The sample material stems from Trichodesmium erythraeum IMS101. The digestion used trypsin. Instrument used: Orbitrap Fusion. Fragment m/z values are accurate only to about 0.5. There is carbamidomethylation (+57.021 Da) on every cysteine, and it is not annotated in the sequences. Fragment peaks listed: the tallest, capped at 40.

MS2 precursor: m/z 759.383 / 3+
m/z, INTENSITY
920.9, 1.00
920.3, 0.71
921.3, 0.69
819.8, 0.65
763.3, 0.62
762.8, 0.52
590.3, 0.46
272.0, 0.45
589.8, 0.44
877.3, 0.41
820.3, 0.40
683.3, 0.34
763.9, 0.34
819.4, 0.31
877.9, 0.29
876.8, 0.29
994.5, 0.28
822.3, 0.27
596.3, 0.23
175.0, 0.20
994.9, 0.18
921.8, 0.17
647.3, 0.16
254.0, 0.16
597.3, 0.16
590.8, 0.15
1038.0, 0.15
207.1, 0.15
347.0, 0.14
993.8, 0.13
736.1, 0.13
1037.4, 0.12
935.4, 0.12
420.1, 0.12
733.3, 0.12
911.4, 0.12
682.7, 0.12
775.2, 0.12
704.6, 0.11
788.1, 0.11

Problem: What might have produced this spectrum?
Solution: DSSFSDLCADILISRPNLPR (prob. 0.99)

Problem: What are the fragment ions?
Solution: 175.0: y1 | 254.0: y2-H2O | 272.0: y2 | 420.1: y7^2 or b4-NH3 | 590.3: y10^2 | 596.3: y5 | 647.3: y11^2 | 683.3: y12^2 | 762.8: y13^2 or b14^2 | 819.8: y14^2 | 822.3: y7-NH3 | 877.3: y15^2 | 911.4: y16-H2O^2 | 920.9: y16^2 | 993.8: y17^2 or b18-H2O^2 | 1038.0: y18^2